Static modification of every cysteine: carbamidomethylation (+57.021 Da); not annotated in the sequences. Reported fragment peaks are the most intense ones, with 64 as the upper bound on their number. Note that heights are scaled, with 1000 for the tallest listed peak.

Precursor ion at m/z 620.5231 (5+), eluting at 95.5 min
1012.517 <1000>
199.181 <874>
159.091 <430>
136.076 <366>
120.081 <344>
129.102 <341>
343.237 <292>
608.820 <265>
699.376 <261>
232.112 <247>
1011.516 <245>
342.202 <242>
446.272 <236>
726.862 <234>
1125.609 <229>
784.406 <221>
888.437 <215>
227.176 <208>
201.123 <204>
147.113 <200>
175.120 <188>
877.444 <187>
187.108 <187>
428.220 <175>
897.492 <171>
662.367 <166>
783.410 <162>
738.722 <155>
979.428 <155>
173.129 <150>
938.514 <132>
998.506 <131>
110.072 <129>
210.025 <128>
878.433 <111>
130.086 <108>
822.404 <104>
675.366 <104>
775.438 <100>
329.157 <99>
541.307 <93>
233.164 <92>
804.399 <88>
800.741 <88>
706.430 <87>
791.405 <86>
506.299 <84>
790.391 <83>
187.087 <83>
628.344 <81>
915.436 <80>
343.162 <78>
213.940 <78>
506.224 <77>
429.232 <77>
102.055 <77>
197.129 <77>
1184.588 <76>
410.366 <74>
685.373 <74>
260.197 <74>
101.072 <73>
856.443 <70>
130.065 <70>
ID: RGDVLSAWCGIRPLVSDPNKSDTQSIAR
Assignment confidence: confident
Modifications: only the fixed ones | Elemental formula: C131H216N42O43S | Monoisotopic mass: 3097.5727 Da | Error: +2.1 ppm | Intensity explained: 23% | Bond coverage: 14 of 27 | Protein match: Glycerol-3-phosphate dehydrogenase (DPMN_189351, A0A9D4DUQ8) | Precursor neutral mass: 3097.579 Da | Stretches of unproven order: R1-D3, G10-L14, V15-D17, P18-K20, T23-Q24, S25-A27
Fragment annotation:
1012.517 <1000> <none>
199.181 <874> <none>
159.091 <430> <imm W>
136.076 <366> <none>
120.081 <344> <none>
129.102 <341> <none>
343.237 <292> <none>
608.820 <265> <y11^2>
699.376 <261> <b7>
232.112 <247> <none>
1011.516 <245> <none>
342.202 <242> <none>
446.272 <236> <y4>
726.862 <234> <none>
1125.609 <229> <none>
784.406 <221> <none>
888.437 <215> <none>
227.176 <208> <none>
201.123 <204> <none>
147.113 <200> <none>
175.120 <188> <y1>
877.444 <187> <y8>
187.108 <187> <none>
428.220 <175> <b4>
897.492 <171> <none>
662.367 <166> <none>
783.410 <162> <none>
738.722 <155> <y20^3>
979.428 <155> <none>
173.129 <150> <none>
938.514 <132> <none>
998.506 <131> <none>
110.072 <129> <none>
210.025 <128> <none>
878.433 <111> <none>
130.086 <108> <none>
822.404 <104> <none>
675.366 <104> <y6>
775.438 <100> <none>
329.157 <99> <b3>
541.307 <93> <b5>
233.164 <92> <none>
804.399 <88> <none>
800.741 <88> <y21^3>
706.430 <87> <none>
791.405 <86> <b14^2>
506.299 <84> <none>
790.391 <83> <y7>
187.087 <83> <none>
628.344 <81> <b6>
915.436 <80> <none>
343.162 <78> <none>
213.940 <78> <none>
506.224 <77> <none>
429.232 <77> <none>
102.055 <77> <none>
197.129 <77> <none>
1184.588 <76> <none>
410.366 <74> <none>
685.373 <74> <y19^3>
260.197 <74> <none>
101.072 <73> <imm Q>
856.443 <70> <none>
130.065 <70> <none>

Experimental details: The sample derives from Dreissena rostriformis bugensis. The peptides result from digestion with trypsin. Instrument for these spectra: Q Exactive HF-X.